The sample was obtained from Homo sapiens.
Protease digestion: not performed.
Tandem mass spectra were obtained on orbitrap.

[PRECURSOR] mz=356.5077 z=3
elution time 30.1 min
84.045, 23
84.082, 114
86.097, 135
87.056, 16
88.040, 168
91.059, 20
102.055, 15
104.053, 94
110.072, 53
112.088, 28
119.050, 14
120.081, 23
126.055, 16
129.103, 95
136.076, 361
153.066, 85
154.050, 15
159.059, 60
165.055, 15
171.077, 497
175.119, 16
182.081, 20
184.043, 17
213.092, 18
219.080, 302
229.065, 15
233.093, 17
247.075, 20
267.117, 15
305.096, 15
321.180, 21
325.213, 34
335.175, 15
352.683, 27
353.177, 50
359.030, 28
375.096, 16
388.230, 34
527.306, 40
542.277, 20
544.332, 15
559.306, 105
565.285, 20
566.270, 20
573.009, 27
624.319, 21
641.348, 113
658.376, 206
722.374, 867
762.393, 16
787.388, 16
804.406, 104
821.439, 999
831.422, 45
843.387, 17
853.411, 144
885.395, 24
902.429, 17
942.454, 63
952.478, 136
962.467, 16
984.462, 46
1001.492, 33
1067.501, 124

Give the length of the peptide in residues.
It has 8 residues.

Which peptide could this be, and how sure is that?
DMYNRNRV, probability 99%

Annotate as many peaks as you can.
immonium N (87.06), a1 (88.04), immonium M (104.05), immonium R-NH3 (112.09), immonium Y (136.08), a2 (219.08), b2-H2O (229.07), b2 (247.08), y5-NH3^2+ (321.18), y3 (388.23), y4-NH3 (527.31), y4 (544.33), y5-NH3 (641.35), y5 (658.38), y6-NH3 (804.41), y6 (821.44), y7 (952.48), precursor (1067.50)

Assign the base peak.
The peak at m/z 821.439 is y6: the last 6 residues (YNRNRV), charge 1+.

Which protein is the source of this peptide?
NADH dehydrogenase [ubiquinone] 1 beta subcomplex subunit 8, mitochondrial (NDUFB8, O95169), residues 110 to 117.